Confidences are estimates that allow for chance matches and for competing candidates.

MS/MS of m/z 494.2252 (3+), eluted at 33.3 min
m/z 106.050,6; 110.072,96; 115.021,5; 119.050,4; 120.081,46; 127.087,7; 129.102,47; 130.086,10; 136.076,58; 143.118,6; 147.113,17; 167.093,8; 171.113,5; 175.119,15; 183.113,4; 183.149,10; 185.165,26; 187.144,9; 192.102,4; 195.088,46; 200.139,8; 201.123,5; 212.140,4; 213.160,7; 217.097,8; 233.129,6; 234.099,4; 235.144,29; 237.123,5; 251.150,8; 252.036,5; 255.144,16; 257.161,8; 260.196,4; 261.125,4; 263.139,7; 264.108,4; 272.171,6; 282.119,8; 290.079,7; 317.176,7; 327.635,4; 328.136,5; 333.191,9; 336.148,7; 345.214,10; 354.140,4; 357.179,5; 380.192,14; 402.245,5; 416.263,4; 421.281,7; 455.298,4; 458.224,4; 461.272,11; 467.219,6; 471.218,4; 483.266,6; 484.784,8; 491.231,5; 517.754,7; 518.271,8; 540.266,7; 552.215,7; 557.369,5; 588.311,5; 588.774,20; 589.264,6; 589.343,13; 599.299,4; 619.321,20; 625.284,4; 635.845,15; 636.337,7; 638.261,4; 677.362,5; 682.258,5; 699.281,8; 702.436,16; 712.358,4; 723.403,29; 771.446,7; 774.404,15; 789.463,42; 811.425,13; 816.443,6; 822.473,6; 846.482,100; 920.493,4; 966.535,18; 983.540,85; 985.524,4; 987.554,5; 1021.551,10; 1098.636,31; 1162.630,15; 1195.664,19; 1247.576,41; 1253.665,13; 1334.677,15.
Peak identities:
147.11 y1 +K
333.19 y2 +W
518.27 y4 +GQ
619.32 y5 +T
552.22 b5
699.28 b6 +F
129.10 y1-H2O
130.09 y1-NH3
682.26 b6-NH3
110.07 H immonium
120.08 F immonium
136.08 Y immonium
Suggested sequence: ANHDNFYTGQWK, probability 0.99
Calculated monoisotopic mass: 1479.6531 Da; Explained intensity: 24%; Organism: Candida albicans; Observed mass: 1479.654 Da; Residues whose order the peaks leave open: A1-N5, G9-Q10

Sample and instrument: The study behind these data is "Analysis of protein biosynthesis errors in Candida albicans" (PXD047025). The sample was taken from Candida albicans. Sample conditions: strain: T0; genotype: wild type; material: cells; medium: YPD; time: exponential phase (OD 1.0-1.5). Proteins were digested with trypsin. Note that the instrument was Q Exactive.